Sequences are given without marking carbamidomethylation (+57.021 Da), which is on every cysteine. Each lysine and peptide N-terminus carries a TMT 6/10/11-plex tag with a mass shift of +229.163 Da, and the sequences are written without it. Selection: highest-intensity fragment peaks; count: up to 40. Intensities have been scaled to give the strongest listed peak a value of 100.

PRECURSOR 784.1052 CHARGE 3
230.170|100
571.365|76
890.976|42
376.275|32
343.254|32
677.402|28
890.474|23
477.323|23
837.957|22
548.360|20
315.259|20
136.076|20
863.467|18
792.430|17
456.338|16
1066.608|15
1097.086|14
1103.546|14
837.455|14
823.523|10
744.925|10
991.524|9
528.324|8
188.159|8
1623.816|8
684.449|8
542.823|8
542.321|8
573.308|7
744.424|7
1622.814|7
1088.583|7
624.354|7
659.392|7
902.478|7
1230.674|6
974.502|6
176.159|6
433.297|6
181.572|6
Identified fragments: 376.275: y1 +K | 477.323: y2 +T | 548.360: y3 +A | 677.402: y4 +E | 792.430: y5 +D | 863.467: y6 +A | 991.524: y7 +Q | 890.474: y13²⁺ | 343.254: b1 +L | 456.338: b2 +I | 571.365: b3 +D | 684.449: b4 +L | 542.321: b7²⁺ +RNE | 744.424: b10²⁺ +YLQ | 837.455: b12²⁺ +AD | 659.392: y4-H2O | 974.502: y7-NH3 | 823.523: b5-NH3 | 1066.608: b7-NH3 | 315.259: a1 | 136.076: imm. Y | 230.170: cleaved tag | 542.823: b7²⁺ iso1 | 744.925: b10²⁺ iso1 | 837.957: b12²⁺ iso1 | 890.976: y13²⁺ iso1
Candidate: LIDLRNEYLQADEATK (confidence 99%)
Molecular formula: C98[13C]8H174N24[15N]2O33
Calculated monoisotopic mass: 2349.2946 Da
Error: -0.3 ppm
Explained intensity: 84%
Bonds covered: 12 of 15
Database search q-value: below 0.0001
From protein: E3 ubiquitin-protein ligase RNF14 (Rnf14, Q9JI90)
Organism: Mus musculus
Neutral mass: 2349.294 Da

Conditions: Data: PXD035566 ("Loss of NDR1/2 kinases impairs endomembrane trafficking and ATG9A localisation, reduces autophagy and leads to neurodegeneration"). The origin of the sample is Mus musculus. Sample details: strain: C57BL/6J background; material: hippocampus; time: postnatal day 20; extract: total proteome (phospho-enrichment flow-through), high-pH reversed-phase fraction; tmt mix: 5 control and 5 Ndr1/2 double knockout hippocampi; fraction: high-pH fraction 4. For digestion, trypsin was used. Fragmentation: HCD; instrument: Orbitrap Eclipse.